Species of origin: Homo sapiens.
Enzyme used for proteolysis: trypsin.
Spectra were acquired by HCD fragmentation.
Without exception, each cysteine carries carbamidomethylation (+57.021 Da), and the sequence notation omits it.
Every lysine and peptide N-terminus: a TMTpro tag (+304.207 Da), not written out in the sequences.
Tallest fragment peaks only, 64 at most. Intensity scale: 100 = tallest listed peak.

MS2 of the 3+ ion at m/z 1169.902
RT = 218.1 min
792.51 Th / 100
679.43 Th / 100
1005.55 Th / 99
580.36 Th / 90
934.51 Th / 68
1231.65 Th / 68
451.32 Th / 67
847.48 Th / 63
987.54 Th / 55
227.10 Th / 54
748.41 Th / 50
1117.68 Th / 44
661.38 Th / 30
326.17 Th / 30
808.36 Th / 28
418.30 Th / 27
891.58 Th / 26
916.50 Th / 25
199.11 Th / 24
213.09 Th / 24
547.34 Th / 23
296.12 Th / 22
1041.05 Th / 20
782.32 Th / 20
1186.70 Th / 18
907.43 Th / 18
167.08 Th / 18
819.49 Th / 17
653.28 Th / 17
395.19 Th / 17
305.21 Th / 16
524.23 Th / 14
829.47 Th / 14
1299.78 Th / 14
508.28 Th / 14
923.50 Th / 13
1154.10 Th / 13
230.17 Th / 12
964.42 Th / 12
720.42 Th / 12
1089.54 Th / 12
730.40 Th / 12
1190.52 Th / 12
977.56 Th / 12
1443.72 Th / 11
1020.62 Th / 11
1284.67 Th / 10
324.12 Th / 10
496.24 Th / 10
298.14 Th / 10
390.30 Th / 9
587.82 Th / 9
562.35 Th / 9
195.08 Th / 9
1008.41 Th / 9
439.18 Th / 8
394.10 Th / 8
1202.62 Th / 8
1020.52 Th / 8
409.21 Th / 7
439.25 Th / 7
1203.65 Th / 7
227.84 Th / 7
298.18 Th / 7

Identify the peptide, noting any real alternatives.
LENSVSAPEPDIS(+79.97)EEELS(+79.97)PEVIVEK - 99%

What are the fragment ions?
199.11 (internal PE-CO) | 213.09 (internal PD) | 227.10 (internal PE) | 298.14 (internal APE) | 305.21 (tag ion) | 326.17 (internal PDI) | 390.30 (a1) | 394.10 (internal S(+79.97)PE) | 395.19 (internal APEP) | 418.30 (b1) | 439.18 (internal PEPD) | 439.25 (internal PEVI) | 451.32 (y1) | 547.34 (b2) | 562.35 (y2-H2O) | 580.36 (y2) | 661.38 (b3) | 679.43 (y3) | 720.42 (a4) | 730.40 (b4-H2O) | 748.41 (b4) | 792.51 (y4) | 819.49 (a5) | 829.47 (b5-H2O) | 847.48 (b5) | 891.58 (y5) | 916.50 (b6-H2O) | 934.51 (b6) | 977.56 (a7) | 987.54 (b7-H2O) | 1005.55 (b7) | 1020.62 (y6) | 1117.68 (y7) | 1186.70 (y8-H3PO4) | 1203.65 (a9) | 1231.65 (b9) | 1284.67 (y8) | 1299.78 (y9-H3PO4) | 1443.72 (b11)

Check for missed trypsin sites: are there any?
There are none.

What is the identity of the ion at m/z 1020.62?
Peak m/z 1020.62 -> y6: the last 6 residues (EVIVEK), charge 1+.